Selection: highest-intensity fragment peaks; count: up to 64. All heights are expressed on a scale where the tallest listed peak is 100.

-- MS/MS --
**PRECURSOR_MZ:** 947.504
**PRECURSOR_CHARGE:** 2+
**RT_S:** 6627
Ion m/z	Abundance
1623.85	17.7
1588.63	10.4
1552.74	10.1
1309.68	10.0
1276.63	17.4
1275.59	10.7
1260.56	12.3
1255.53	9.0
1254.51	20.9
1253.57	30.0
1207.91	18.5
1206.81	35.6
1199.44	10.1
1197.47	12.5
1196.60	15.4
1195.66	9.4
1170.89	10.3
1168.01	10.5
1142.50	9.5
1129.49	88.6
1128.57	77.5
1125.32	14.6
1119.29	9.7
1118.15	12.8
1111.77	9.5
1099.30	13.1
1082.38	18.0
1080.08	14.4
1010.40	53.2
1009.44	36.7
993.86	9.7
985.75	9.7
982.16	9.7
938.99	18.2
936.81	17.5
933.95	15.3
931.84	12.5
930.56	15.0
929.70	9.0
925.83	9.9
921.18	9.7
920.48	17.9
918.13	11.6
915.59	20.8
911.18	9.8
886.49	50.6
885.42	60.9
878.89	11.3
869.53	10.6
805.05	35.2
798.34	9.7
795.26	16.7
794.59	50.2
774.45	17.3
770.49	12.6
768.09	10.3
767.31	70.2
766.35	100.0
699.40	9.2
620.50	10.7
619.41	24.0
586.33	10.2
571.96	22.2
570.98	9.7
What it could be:
  [TMT6plex]-LNELADQDFPLHPR, good
Modifications: a TMT 6/10/11-plex tag on the N-terminus
Chemical formula: C82[13C]4H133N22[15N]O25
Calculated monoisotopic mass: 1892.9948 Da
Intensity explained: 26%
Bond coverage: 6 of 13
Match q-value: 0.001
Protein's organism: Homo sapiens
Neutral mass: 1892.993 Da
Residues the ladder does not order: L1-E3, Q7-D8, P10-R14
Matched peaks:
y5: 619.41
y6: 766.35
y8: 1009.44
y10: 1195.66
b3: 586.33
b4: 699.40
b5: 770.49
b6: 885.42
b8: 1128.57
b9: 1275.59
y5 isotope: 620.50

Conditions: Taxonomy: Homo sapiens. The digestion used trypsin. Acquisition: CID on Orbitrap Fusion. The fragment scans are low resolution (about ±0.5 m/z).